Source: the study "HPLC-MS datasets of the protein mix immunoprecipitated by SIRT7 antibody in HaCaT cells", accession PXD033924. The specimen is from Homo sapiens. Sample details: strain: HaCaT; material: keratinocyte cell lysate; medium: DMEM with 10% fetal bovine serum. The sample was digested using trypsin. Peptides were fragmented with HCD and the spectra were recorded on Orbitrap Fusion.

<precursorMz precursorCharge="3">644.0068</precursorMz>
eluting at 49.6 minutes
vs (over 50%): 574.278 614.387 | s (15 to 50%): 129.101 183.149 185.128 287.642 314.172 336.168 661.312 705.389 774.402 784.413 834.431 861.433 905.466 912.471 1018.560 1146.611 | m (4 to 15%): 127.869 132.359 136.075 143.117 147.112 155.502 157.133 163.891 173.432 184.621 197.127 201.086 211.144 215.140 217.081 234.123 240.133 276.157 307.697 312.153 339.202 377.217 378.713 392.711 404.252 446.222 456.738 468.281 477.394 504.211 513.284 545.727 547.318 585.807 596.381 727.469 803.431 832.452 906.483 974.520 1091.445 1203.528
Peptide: RASMQPIQIAEGTGITTR [0.90]
Modified residues: none
Formula: C80H140N26O27S
Mass error: -6.0 ppm
Intensity explained: 39%
Backbone bonds with an ion: 10 of 17
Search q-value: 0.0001
Source protein: Nuclear mitotic apparatus protein 1 (NUMA1, Q14980)
Protein positions: 1967-1984
Measured neutral mass: 1928.999 Da
Order not fixed by the main ion series: R1-M4, G12-T13, G14-I15, T16-R18
Explained peaks:
y3 377.217
y5 547.318
y7 705.389
y8 834.431
y9 905.466
y10 1018.560
y11 1146.611
b4 446.222
b5 574.278
b5^2 287.642
b6^2 336.168
b7 784.413
b7^2 392.711
b8 912.471
b8^2 456.738
b9^2 513.284
IAE internal 314.172
QPI internal 339.202